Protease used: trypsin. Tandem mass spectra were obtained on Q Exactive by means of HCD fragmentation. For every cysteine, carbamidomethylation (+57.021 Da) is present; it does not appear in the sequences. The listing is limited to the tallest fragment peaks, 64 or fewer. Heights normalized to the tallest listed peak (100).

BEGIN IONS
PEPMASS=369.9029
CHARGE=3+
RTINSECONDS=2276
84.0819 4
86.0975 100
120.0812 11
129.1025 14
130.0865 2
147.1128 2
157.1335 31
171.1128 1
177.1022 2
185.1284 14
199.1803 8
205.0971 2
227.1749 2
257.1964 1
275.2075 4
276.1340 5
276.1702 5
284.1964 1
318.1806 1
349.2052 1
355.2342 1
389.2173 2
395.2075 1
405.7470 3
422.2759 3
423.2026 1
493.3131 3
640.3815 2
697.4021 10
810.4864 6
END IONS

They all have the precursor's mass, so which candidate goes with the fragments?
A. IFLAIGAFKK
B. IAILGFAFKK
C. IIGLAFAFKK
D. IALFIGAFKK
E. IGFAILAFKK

B, IAILGFAFKK.

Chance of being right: 99%
Fragment ions: K-NH3 immonium (84.0819); L/I immonium (86.0975); F immonium (120.0812); y1-H2O (129.1025); y1-NH3 (130.0865); y1 (147.1128); a2 (157.1335); LG internal (171.1128); GF-CO internal (177.1022); b2 (185.1284); IL-CO internal (199.1803); GF internal (205.0971); IL internal (227.1749); y2-H2O (257.1964); y2 (275.2075); GFA internal (276.1340); FK internal (276.1702); ILG internal (284.1964); LGF internal (318.1806); y6^2 (349.2052); AILG internal (355.2342); LGFA internal (389.2173); y7^2 (405.7470); y3 (422.2759); GFAF internal (423.2026); y4 (493.3131); y5 (640.3815); y6 (697.4021); y7 (810.4864)